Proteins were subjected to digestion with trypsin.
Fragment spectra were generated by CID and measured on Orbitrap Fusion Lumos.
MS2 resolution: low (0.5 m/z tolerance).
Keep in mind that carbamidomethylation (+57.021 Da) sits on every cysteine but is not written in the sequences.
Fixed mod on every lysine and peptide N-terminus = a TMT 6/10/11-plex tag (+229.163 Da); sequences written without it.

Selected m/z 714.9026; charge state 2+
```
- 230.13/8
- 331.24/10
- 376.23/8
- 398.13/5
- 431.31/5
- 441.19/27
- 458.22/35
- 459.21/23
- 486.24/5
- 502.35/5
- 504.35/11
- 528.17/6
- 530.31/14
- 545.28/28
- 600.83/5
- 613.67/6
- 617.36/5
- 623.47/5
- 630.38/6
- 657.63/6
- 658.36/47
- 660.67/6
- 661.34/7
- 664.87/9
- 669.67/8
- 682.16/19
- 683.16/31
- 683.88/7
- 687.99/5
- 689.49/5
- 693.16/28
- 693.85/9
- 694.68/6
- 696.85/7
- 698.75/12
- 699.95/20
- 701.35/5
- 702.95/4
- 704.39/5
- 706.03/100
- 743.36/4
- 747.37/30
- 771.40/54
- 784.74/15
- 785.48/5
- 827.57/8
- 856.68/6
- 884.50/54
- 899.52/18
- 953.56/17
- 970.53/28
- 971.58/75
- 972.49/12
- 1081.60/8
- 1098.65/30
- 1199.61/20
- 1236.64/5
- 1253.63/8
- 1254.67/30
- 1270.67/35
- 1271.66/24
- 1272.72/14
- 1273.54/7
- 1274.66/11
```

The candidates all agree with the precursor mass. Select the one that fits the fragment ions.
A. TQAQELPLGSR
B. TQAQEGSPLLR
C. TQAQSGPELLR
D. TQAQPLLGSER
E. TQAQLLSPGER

E.

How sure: very high, 99%
Annotation: b1 (331.24), a2 (431.31), y4-NH3 or b2-H2O (441.19), y4 (458.22), a3 (502.35), y5-NH3 (528.17), b3 (530.31), y5 (545.28), a4 (630.38), y6 or b4 (658.36), parent-H2O²⁺ (706.03), a5 (743.36), y7 (771.40), b6 (884.50), y8 (899.52), b7-H2O (953.56), y9 (970.53), b7 (971.58), b7 isotope (972.49), y10-NH3 (1081.60), y10 (1098.65), b10-H2O (1236.64), b10 (1254.67)